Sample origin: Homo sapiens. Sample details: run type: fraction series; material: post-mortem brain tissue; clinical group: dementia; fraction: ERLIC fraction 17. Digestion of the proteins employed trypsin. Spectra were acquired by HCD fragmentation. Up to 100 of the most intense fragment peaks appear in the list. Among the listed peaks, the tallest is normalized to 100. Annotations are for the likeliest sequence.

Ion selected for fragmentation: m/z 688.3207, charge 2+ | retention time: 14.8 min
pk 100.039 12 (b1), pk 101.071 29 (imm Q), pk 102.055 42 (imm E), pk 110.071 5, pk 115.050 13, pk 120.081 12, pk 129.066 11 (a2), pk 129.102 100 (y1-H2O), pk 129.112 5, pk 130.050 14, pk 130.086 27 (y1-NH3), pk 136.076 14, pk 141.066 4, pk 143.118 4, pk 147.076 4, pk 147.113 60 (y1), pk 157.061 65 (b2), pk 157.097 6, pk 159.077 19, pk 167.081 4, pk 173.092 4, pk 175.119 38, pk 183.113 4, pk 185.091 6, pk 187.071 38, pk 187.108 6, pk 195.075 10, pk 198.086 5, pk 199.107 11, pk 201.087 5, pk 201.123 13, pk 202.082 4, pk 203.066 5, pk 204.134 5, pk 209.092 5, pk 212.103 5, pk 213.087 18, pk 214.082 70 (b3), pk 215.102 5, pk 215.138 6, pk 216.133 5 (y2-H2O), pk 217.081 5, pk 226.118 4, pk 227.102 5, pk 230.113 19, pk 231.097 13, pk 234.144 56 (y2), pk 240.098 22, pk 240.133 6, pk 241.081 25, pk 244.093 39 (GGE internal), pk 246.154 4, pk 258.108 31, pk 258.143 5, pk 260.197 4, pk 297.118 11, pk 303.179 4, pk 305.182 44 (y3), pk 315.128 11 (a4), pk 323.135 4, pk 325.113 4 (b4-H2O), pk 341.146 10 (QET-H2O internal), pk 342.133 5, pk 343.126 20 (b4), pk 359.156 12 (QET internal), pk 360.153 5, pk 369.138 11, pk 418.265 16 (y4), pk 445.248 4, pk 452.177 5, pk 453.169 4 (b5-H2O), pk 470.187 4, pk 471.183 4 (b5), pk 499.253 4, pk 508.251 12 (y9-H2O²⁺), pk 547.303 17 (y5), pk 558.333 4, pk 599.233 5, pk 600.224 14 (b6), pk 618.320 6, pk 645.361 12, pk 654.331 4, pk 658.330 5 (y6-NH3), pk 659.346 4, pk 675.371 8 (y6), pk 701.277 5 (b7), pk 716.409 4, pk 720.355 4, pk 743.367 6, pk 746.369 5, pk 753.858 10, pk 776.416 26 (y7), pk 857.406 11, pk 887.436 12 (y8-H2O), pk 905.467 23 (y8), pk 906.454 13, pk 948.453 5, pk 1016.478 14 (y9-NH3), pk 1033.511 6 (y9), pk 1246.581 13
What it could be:
1. (ac)-GGGEQETQELASK [99%]
Mods: acetylation on the N-terminus
Calculated monoisotopic mass: 1374.6263 Da
Mass error: +0.4 ppm
Share of listed intensity explained: 56%
Residues whose order the peaks leave open: none